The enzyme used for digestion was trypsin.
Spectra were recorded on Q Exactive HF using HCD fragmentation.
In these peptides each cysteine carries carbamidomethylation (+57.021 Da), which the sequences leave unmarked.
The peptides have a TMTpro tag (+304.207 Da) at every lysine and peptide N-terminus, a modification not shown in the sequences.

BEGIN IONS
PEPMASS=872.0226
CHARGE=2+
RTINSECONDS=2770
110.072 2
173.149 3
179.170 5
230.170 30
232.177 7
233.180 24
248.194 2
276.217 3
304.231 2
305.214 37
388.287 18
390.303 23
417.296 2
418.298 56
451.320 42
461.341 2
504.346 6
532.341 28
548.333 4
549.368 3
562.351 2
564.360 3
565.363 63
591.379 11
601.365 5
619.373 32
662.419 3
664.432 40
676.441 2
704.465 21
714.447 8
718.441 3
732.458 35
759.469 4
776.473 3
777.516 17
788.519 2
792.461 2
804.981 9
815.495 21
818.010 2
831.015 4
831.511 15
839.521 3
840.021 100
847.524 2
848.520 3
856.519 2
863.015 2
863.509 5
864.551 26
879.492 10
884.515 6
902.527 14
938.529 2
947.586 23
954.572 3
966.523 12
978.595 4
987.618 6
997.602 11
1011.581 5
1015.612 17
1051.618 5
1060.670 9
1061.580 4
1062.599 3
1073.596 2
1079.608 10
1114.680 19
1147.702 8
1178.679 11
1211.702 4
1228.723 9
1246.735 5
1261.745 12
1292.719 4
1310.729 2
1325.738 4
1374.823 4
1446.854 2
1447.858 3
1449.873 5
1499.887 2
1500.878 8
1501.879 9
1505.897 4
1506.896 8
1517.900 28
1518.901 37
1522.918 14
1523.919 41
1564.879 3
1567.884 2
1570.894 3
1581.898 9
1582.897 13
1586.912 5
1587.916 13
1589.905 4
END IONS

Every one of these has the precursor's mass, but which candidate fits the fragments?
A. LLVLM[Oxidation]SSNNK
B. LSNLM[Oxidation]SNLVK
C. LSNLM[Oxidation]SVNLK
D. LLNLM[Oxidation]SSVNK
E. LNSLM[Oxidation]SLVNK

Option E: LNSLM[Oxidation]SLVNK.

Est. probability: 0.99
Assignments: 305.214 tag ion | 390.303 a1 | 418.298 b1 | 451.320 y1 | 504.346 a2 | 532.341 b2 | 548.333 y2-NH3 | 565.363 y2 | 591.379 a3 | 601.365 b3-H2O | 619.373 b3 | 664.432 y3 | 704.465 a4 | 714.447 b4-H2O | 732.458 b4 | 777.516 y4 | 815.495 b5-CH4SO | 840.021 parent-CH4SO 2+ | 847.524 y5-NH3 | 863.015 parent-H2O 2+ | 863.509 parent-NH3 2+ | 864.551 y5 | 879.492 b5 | 902.527 b6-CH4SO | 938.529 a6 | 947.586 y6-CH4SO | 966.523 b6 | 1011.581 y6 | 1015.612 b7-CH4SO | 1051.618 a7 | 1060.670 y7-CH4SO | 1079.608 b7 | 1114.680 b8-CH4SO | 1147.702 y8-CH4SO | 1178.679 b8 | 1211.702 y8 | 1228.723 b9-CH4SO | 1261.745 y9-CH4SO | 1292.719 b9 | 1325.738 y9